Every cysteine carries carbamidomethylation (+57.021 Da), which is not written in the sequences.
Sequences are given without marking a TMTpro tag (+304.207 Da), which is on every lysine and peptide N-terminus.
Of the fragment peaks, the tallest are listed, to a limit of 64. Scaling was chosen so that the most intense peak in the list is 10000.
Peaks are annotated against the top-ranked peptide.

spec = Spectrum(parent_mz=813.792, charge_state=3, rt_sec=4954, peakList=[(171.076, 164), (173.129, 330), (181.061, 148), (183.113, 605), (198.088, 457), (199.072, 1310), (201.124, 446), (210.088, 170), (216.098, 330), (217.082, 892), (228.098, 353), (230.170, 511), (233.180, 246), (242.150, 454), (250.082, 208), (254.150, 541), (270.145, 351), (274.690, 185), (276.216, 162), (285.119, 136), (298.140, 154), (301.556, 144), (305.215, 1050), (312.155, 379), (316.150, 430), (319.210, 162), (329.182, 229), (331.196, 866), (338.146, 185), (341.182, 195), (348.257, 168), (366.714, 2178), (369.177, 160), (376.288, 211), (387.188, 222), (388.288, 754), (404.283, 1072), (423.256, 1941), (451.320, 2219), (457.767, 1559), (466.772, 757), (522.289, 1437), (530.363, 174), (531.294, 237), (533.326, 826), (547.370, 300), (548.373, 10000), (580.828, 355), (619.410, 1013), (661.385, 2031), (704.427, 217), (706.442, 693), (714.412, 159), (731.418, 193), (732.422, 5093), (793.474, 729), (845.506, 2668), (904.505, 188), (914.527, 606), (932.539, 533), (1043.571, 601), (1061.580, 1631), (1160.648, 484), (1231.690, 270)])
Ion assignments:
  451.320 y1
  548.373 y2
  274.690 y2++
  619.410 y3
  706.442 y4
  793.474 y5
  404.283 b1
  533.326 b2
  661.385 b3
  732.422 b4
  845.506 b5
  932.539 b6
  1061.580 b7
  1160.648 b8
  1231.690 b9
  530.363 y2-H2O
  904.505 y6-NH3
  714.412 b4-H2O
  914.527 b6-H2O
  1043.571 b7-H2O
  376.288 a1
  704.427 a4
  173.129 LS-CO internal
  183.113 LS-H2O internal
  198.088 QS-H2O internal
  199.072 SE-H2O internal
  201.124 LS internal
  216.098 QS internal
  217.082 SE internal
  242.150 LQ internal
  298.140 SEV-H2O internal
  316.150 SEV internal
  329.182 SLQ internal
  387.188 SEVA internal
  305.215 whole tag
Top hit: VEQALSEVASSLQSSAPK - 0.99
PTMs: only the fixed ones
Formula: C93[13C]14H181N23[15N]4O36
Explained intensity: 72%
Bonds covered: 14 of 17
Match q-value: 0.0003
Protein match: Tetratricopeptide repeat protein 7B (Ttc7b, A0A8I6A7F1)
Location: 739-756
Organism: Rattus norvegicus

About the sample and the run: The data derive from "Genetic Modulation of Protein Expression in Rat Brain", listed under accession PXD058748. Source organism: Rattus norvegicus. Recorded for this sample: material: whole brain. The proteins had been digested by trypsin. Recorded with HCD fragmentation (instrument: Orbitrap Fusion).